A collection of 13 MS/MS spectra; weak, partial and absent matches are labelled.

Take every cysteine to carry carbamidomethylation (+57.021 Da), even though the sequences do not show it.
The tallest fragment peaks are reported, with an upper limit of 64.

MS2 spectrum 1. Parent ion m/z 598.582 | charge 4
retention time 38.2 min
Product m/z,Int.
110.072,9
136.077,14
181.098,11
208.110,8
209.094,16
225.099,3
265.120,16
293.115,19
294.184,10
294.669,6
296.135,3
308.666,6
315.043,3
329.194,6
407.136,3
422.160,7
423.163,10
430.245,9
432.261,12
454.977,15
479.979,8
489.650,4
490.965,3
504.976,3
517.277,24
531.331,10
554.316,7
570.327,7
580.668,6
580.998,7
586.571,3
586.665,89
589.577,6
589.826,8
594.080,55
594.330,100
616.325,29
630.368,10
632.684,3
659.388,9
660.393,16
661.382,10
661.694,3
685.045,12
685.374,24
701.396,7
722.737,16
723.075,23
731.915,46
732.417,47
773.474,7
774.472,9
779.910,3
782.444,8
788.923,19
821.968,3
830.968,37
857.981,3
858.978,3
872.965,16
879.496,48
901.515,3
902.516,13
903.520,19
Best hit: QPLASHPPTPGRPSLGPALSTGPR - 0.90
Peak assignments:
- y3, 329.194
- y4, 430.245
- y5, 517.277
- y6, 630.368
- y7, 701.396
- y15²⁺, 731.915
- y16²⁺, 782.444
- y17²⁺, 830.968
- y17³⁺, 554.316
- y18²⁺, 879.496
- y18³⁺, 586.665
- y21³⁺, 685.045
- y22³⁺, 722.737
- y17-H2O²⁺, 821.968
- b2-H2O, 208.110
- b2-NH3, 209.094
- b6-H2O, 616.325
- b6-H2O²⁺, 308.666
- b16-NH3²⁺, 788.923
- b18-NH3²⁺, 872.965
- precursor-H2O⁴⁺, 594.080
- precursor-NH3⁴⁺, 594.330
- int. SH, 225.099
- immonium H, 110.072
- y21³⁺ 13C, 685.374
- y22³⁺ 13C, 723.075
- y15²⁺ 13C, 732.417

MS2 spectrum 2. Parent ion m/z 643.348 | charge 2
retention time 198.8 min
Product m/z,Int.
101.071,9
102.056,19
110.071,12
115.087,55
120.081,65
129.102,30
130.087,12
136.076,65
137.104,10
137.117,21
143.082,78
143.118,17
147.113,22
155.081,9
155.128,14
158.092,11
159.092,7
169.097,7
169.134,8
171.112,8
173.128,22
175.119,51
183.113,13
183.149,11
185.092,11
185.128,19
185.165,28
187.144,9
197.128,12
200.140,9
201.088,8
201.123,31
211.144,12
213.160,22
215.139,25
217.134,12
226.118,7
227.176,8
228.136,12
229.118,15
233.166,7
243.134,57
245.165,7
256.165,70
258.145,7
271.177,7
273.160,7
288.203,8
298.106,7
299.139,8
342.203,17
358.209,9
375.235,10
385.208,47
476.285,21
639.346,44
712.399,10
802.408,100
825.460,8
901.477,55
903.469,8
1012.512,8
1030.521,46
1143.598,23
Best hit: (+43.01)-VLEVYYTSLR - 0.99
Peak assignments:
- y1, 175.119
- y2, 288.203
- y3, 375.235
- y4, 476.285
- y5, 639.346
- y6, 802.408
- y7, 901.477
- y8, 1030.521
- y9, 1143.598
- b1, 143.082
- b2, 256.165
- b3, 385.208
- y1-NH3, 158.092
- y2-NH3, 271.177
- y3-NH3, 358.209
- y8-H2O, 1012.512
- a1, 115.087
- int. SL-CO, 173.128
- int. SL-H2O, 183.113
- int. SL, 201.123
- int. LE-CO, 215.139
- int. EV, 229.118
- int. LE, 243.134
- int. LEV, 342.203
- immonium E, 102.056
- immonium Y, 136.076

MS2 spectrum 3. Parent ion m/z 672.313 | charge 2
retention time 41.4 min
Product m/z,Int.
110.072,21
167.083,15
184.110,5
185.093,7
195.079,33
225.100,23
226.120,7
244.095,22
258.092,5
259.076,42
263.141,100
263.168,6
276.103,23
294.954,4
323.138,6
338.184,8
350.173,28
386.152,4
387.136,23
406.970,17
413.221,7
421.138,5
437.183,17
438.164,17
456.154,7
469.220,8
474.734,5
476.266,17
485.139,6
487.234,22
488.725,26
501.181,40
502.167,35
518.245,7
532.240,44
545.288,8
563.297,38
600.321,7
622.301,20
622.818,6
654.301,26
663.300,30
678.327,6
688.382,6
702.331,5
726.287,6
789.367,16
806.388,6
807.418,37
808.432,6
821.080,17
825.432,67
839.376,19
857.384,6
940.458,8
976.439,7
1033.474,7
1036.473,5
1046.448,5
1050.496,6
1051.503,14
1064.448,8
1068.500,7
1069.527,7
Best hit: QM(+15.99)QDPQLHSPF - 0.99
Peak assignments:
- y2, 263.141
- y3, 350.173
- y4, 487.234
- y5, 600.321
- y7, 825.432
- y7²⁺, 413.221
- y8, 940.458
- b2, 276.103
- b7, 857.384
- y4-H2O, 469.220
- y7-H2O, 807.418
- y9-NH3, 1051.503
- b2-H2O, 258.092
- b2-NH3, 259.076
- b3-H2O, 386.152
- b3-NH3, 387.136
- b4-H2O, 501.181
- b4-NH3, 502.167
- b6-H2O, 726.287
- b7-H2O, 839.376
- b8-H2O, 976.439
- b8-H2O²⁺, 488.725
- b9-NH3, 1064.448
- b9-H2O²⁺, 532.240
- precursor-H2O²⁺, 663.300
- int. SP-H2O, 167.083
- int. SP, 185.093
- int. HS, 225.100
- int. PQ, 226.120
- int. QD, 244.095
- int. LHS, 338.184
- int. PQLH, 476.266
- int. PQLHS, 563.297
- immonium H, 110.072

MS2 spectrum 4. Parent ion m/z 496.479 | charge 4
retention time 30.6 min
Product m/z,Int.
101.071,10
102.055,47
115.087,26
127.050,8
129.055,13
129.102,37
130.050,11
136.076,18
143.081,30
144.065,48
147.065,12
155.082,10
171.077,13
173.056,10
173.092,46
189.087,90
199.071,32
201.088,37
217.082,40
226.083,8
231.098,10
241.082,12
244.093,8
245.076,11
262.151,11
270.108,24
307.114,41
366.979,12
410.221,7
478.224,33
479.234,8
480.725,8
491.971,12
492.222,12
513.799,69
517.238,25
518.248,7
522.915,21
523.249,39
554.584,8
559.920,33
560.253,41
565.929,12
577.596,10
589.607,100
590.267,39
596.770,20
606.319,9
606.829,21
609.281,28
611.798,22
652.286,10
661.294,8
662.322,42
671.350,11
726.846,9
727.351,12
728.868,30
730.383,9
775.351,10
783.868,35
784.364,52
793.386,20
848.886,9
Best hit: DTAENETTEKEEKSESR - 0.99
Peak assignments:
- y2, 262.151
- y4, 478.224
- y5, 606.319
- y10²⁺, 611.798
- y11²⁺, 662.322
- y12²⁺, 726.846
- y13²⁺, 783.868
- y13³⁺, 522.915
- y14³⁺, 565.929
- y15³⁺, 589.607
- b2, 217.082
- b10²⁺, 560.253
- y13-NH3²⁺, 775.351
- b2-H2O, 199.071
- b3-H2O, 270.108
- a2, 189.087
- precursor-H2O⁴⁺, 491.971
- precursor-NH3⁴⁺, 492.222
- immonium E, 102.055
- y12²⁺ 13C, 727.351
- y13²⁺ 13C, 784.364

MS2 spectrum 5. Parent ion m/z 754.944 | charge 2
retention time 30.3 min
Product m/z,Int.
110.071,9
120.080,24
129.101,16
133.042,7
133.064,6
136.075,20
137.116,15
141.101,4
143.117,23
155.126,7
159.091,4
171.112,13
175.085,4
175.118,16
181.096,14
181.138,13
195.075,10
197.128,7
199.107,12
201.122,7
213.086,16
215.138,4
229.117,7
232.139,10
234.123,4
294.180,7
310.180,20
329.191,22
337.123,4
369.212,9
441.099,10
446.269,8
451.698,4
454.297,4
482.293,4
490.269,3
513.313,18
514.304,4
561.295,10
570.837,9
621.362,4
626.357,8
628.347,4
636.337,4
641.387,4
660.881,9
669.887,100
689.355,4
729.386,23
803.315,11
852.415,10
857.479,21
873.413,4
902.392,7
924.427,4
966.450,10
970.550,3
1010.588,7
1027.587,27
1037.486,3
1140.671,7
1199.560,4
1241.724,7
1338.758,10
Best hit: AVPTLGLKTDAIPGR - 0.99
Peak assignments:
- y1, 175.118
- y2, 232.139
- y3, 329.191
- y5, 513.313
- y6, 628.347
- y7, 729.386
- y8, 857.479
- y10, 1027.587
- y11, 1140.671
- y11²⁺, 570.837
- y12, 1241.724
- y12²⁺, 621.362
- y13, 1338.758
- y13²⁺, 669.887
- b2, 171.112
- b4, 369.212
- b5, 482.293
- y13-H2O²⁺, 660.881
- b10-NH3²⁺, 490.269
- a2, 143.117
- a5, 454.297
- int. PT-H2O, 181.096
- int. VP, 197.128
- int. PT, 199.107
- int. TL, 215.138

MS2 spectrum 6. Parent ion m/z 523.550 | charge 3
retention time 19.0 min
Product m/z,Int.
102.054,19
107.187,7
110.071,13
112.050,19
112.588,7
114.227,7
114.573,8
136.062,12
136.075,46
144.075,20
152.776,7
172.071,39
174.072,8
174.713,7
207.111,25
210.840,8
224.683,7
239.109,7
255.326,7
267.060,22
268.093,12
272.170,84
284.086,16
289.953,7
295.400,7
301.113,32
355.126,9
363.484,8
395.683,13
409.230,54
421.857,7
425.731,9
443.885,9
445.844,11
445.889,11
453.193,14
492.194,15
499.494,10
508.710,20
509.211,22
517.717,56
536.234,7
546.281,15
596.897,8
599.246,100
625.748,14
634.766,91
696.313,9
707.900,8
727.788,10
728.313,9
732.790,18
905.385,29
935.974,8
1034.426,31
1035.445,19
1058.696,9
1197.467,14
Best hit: NGEAYEDDEHHPR - 0.99
Peak assignments:
- y2, 272.170
- y3, 409.230
- y4, 546.281
- y6²⁺, 395.683
- y7, 905.385
- y7²⁺, 453.193
- y8, 1034.426
- y8²⁺, 517.717
- y9²⁺, 599.246
- y10²⁺, 634.766
- y12²⁺, 727.788
- b2, 172.071
- b3, 301.113
- y8-H2O²⁺, 508.710
- b3-NH3, 284.086
- b4-NH3, 355.126
- a2, 144.075
- immonium E, 102.054
- immonium H, 110.071
- immonium Y, 136.075
- y8-H2O²⁺ 13C, 509.211

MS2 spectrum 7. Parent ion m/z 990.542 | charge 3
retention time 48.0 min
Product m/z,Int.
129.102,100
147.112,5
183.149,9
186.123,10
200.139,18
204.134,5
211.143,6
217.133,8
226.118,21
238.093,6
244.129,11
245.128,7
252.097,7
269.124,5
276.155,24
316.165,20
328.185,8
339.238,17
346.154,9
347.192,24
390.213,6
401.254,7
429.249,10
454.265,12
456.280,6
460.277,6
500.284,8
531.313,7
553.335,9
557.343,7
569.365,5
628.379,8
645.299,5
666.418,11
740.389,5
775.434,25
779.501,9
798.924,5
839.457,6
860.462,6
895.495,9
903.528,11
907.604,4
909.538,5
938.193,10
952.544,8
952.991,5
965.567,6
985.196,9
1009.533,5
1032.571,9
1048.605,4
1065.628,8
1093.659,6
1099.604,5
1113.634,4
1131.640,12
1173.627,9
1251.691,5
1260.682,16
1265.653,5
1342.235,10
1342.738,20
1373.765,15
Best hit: (+43.01)-DKPLKDVIIADCGKIEVEKPFAIAKE - 0.95
Peak assignments:
- y2, 276.155
- y3, 347.192
- y4, 460.277
- y5, 531.313
- y7, 775.434
- y8, 903.528
- y9, 1032.571
- y10, 1131.640
- y11, 1260.682
- y12, 1373.765
- y17²⁺, 952.991
- y18²⁺, 1009.533
- y24²⁺, 1342.235
- b6, 740.389
- b7, 839.457
- b8, 952.544
- b9, 1065.628
- b11, 1251.691
- b14²⁺, 798.924
- y10-H2O, 1113.634
- b2-H2O, 269.124
- b9-NH3, 1048.605
- int. PFA, 316.165
- int. DVI, 328.185
- int. KPL, 339.238
- int. CGK, 346.154
- int. PFAI, 429.249
- int. PLKD, 454.265
- int. LKDV, 456.280
- int. PFAIA, 500.284
- int. PLKDV, 553.335
- int. PFAIAK, 628.379
- int. PLKDVI, 666.418
- y24²⁺ 13C, 1342.738

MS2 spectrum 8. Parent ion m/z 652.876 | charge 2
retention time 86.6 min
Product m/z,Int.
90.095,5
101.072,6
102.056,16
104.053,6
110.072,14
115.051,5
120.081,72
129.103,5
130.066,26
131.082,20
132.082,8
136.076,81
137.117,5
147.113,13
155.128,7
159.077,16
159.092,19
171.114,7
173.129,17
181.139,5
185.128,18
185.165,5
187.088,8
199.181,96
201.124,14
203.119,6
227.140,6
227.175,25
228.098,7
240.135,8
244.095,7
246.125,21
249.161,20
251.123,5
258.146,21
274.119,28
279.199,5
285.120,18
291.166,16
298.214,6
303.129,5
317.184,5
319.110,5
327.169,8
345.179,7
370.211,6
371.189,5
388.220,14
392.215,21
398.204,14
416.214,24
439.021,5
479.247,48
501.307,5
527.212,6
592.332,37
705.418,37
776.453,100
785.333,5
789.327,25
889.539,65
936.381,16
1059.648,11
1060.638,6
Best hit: ASSGLIALLSTGSK - 0.99
Peak assignments:
- y1, 147.113
- y3, 291.166
- y4, 392.215
- y5, 479.247
- y6, 592.332
- y7, 705.418
- y8, 776.453
- y9, 889.539
- y11, 1059.648
- b2, 159.077
- b4, 303.129
- b5, 416.214
- y1-H2O, 129.103
- b3-H2O, 228.098
- b4-H2O, 285.120
- b5-H2O, 398.204
- a2, 131.082
- a5, 388.220
- int. SGL-H2O, 240.135
- int. SGL, 258.146
- int. LIA, 298.214
- int. SSGL, 345.179

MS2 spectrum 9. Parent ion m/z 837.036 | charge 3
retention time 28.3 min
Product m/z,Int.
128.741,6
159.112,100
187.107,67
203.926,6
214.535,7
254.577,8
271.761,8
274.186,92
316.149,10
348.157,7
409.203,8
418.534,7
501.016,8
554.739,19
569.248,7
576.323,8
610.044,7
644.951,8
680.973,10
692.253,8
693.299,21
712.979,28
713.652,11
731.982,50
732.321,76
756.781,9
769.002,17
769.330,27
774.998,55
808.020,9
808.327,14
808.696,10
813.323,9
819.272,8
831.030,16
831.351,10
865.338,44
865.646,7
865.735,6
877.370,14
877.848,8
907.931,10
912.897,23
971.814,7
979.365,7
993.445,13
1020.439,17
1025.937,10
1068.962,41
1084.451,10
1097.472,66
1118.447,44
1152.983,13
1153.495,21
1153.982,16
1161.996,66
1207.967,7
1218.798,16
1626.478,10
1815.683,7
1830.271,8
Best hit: SVEGPSQAKIECDDKGDGSCDVR - 0.99
Peak assignments:
- y2, 274.186
- y6, 693.299
- y7, 808.327
- y8, 865.338
- y9, 993.445
- y10²⁺, 554.739
- y12²⁺, 692.253
- y13²⁺, 756.781
- y14²⁺, 813.323
- y15²⁺, 877.370
- y16²⁺, 912.897
- y18²⁺, 1020.439
- y19²⁺, 1068.962
- y20²⁺, 1097.472
- y20³⁺, 731.982
- y21²⁺, 1161.996
- y21³⁺, 774.998
- y22³⁺, 808.020
- b2, 187.107
- b3, 316.149
- b21²⁺, 1118.447
- y21-H2O²⁺, 1152.983
- y21-NH3²⁺, 1153.495
- a2, 159.112
- precursor-H2O³⁺, 831.030
- precursor-NH3³⁺, 831.351
- y20³⁺ 13C, 732.321

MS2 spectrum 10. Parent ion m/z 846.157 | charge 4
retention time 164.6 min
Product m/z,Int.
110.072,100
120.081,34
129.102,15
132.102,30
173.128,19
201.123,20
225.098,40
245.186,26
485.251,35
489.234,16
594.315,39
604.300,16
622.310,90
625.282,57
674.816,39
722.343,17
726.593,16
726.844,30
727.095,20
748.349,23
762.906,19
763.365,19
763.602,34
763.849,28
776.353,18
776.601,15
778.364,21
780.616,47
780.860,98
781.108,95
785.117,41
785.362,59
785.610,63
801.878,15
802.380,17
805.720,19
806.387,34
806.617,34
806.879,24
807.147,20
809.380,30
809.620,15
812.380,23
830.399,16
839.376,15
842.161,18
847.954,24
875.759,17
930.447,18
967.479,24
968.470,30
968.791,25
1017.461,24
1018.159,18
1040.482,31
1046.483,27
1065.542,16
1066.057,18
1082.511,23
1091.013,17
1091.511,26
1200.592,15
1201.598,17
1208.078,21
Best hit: HSLFHPEDTGQVFQVSHSFPHPLYDM(+15.99)SLL - 0.99
Peak assignments:
- y1, 132.102
- y2, 245.186
- y8, 967.479
- y10, 1201.598
- y14²⁺, 830.399
- b2, 225.098
- b4, 485.251
- b5, 622.310
- b11²⁺, 625.282
- b12²⁺, 674.816
- b13²⁺, 748.349
- b14²⁺, 812.380
- b19²⁺, 1091.013
- b21²⁺, 1208.078
- b21³⁺, 805.720
- b23³⁺, 875.759
- b25³⁺, 968.470
- b27³⁺, 1046.483
- b5-H2O, 604.300
- b19-NH3²⁺, 1082.511
- a5, 594.315
- int. PLYD, 489.234
- immonium H, 110.072
- immonium F, 120.081
- b19²⁺ 13C, 1091.511

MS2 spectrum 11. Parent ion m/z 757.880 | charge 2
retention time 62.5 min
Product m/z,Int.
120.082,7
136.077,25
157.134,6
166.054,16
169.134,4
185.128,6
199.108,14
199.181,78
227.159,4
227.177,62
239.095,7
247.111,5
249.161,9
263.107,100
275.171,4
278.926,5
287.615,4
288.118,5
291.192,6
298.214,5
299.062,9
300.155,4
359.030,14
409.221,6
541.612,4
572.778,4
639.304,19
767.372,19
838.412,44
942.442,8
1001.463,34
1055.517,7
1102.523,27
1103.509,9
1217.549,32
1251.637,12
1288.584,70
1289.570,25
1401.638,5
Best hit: ILADTYAQTEFSR - 0.99
Peak assignments:
- y3, 409.221
- y6, 767.372
- y7, 838.412
- y9, 1102.523
- y10, 1217.549
- y11, 1288.584
- b2, 227.177
- b3, 298.214
- a2, 199.181
- int. LA-CO, 157.134
- int. LA, 185.128
- int. ADT, 288.118
- int. LAD, 300.155
- immonium F, 120.082
- immonium Y, 136.077

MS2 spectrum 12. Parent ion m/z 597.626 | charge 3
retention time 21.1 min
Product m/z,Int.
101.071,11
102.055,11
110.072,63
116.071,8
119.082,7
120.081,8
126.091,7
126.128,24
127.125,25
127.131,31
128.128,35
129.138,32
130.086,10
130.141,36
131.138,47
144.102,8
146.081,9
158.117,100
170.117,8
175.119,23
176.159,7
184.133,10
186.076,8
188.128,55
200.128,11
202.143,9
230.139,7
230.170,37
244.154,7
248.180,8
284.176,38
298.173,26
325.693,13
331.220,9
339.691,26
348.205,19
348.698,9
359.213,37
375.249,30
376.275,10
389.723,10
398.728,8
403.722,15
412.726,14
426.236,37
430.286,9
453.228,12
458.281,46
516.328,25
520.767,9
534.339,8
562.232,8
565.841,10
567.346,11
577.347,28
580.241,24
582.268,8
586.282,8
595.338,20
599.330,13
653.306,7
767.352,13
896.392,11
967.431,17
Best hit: TKEVHTQAENAEFMR - 0.90
Peak assignments:
- y1, 175.119
- y3, 453.228
- y4, 582.268
- y5, 653.306
- y6, 767.352
- y7, 896.392
- y8, 967.431
- immonium Q, 101.071
- immonium E, 102.055
- immonium H, 110.072
- immonium F, 120.081

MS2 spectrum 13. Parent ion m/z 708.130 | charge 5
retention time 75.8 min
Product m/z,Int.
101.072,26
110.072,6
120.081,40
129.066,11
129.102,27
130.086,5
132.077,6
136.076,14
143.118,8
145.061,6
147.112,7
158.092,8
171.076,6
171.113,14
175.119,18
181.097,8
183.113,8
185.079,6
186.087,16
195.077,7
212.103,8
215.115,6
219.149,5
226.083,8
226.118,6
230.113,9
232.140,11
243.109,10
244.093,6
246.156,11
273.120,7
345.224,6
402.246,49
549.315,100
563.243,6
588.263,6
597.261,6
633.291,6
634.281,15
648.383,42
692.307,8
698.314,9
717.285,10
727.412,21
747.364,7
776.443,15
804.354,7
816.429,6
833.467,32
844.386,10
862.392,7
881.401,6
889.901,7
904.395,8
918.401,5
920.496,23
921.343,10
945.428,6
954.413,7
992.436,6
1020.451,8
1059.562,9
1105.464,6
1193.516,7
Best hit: KLGTDKCDNSSMSLQMGYTQGAN(+0.98)QSGQVFGLGR - 0.20; KLGTDKCDN(+0.98)SSMSLQMGYTQGANQSGQVFGLGR - 0.20; KLGTDKCDNSSMSLQ(+0.98)MGYTQGANQSGQVFGLGR - 0.15; KLGTDKCDNSSMSLQMGYTQ(+0.98)GANQSGQVFGLGR - 0.15
The site of the modification is ambiguous.
Peak assignments, assuming the first:
- y1, 175.119
- y2, 232.140
- y3, 345.224
- y4, 402.246
- y5, 549.315
- y6, 648.383
- y7, 776.443
- y8, 833.467
- y9, 920.496
- y1-NH3, 158.092
- y2-NH3, 215.115
- b16-H2O²⁺, 889.901
- b17-H2O²⁺, 918.401
- int. GA, 129.066
- int. LG-CO, 143.118
- int. SG, 145.061
- int. LG, 171.113
- int. QG, 186.087
- int. TQ-H2O, 212.103
- int. TQ, 230.113
- int. N(+0.98)Q, 244.093
- int. QSG, 273.120
- immonium Q, 101.072
- immonium F, 120.081
- immonium Y, 136.076

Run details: Species sampled: Homo sapiens. Frag. method: HCD.